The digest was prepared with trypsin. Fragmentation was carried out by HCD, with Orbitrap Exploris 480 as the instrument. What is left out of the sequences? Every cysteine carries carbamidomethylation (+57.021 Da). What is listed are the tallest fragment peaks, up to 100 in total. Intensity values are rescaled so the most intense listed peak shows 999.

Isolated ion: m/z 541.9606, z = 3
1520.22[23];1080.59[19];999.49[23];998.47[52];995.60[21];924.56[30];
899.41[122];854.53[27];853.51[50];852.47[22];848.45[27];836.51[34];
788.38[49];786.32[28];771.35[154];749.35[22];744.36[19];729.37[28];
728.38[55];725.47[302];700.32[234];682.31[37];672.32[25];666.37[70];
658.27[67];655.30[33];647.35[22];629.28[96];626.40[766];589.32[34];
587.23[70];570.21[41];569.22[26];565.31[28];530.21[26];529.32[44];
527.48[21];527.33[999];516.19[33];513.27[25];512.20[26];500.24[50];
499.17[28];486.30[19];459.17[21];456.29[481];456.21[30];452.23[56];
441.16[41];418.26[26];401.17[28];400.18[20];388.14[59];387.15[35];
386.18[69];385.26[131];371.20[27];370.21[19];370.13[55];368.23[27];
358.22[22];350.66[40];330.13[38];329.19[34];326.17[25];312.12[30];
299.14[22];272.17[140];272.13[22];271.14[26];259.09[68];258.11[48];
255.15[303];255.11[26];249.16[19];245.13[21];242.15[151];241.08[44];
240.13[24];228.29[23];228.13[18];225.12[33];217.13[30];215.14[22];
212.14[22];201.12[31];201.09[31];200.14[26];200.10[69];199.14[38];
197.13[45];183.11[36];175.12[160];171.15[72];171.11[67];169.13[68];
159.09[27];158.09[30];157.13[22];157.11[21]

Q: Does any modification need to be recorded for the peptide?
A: No, nothing to report.

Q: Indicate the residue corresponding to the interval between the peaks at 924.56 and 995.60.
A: Measured gap 71.04 versus residue mass 71.04: a match to alanine (A).

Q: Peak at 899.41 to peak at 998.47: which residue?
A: Measured gap 99.06 versus residue mass 99.07: a match to valine (V).

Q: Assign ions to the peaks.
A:
y1 175.12
y2 272.17
y3 385.26
y4 456.29
y5 527.33
y6 626.40
y7 725.47
y8 853.51
y9 924.56
y10 995.60
b2 242.15
b3 371.20
b4 500.24
b5 629.28
b6 700.32
b7 771.35
b8 899.41
b9 998.47
y1-H2O 157.11
y1-NH3 158.09
y2-NH3 255.15
y3-NH3 368.23
y8-NH3 836.51
b2-NH3 225.12
b6-H2O 682.31
a6 672.32
int(VA) 171.11
int(VV-CO) 171.15
int(VV) 199.14
int(AQ) 200.10
int(QV-CO) 200.14
int(EA) 201.09
int(QV) 228.13
int(EE-H2O) 241.08
int(QE) 258.11
int(EE) 259.09
int(AAQ) 271.14
int(EEA-H2O) 312.12
int(EEA) 330.13
int(EEE-H2O) 370.13
int(AAQV) 370.21
int(QEE) 387.15
int(EEE) 388.14
int(EAAQ) 400.18
int(EEAA) 401.17
int(EEEA) 459.17
int(QEEE) 516.19

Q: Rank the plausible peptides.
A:
* IQEEEAAQVVAALPR | 99%

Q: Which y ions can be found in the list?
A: y1, y2, y3, y4, y5, y6, y7, y8, y9 and y10.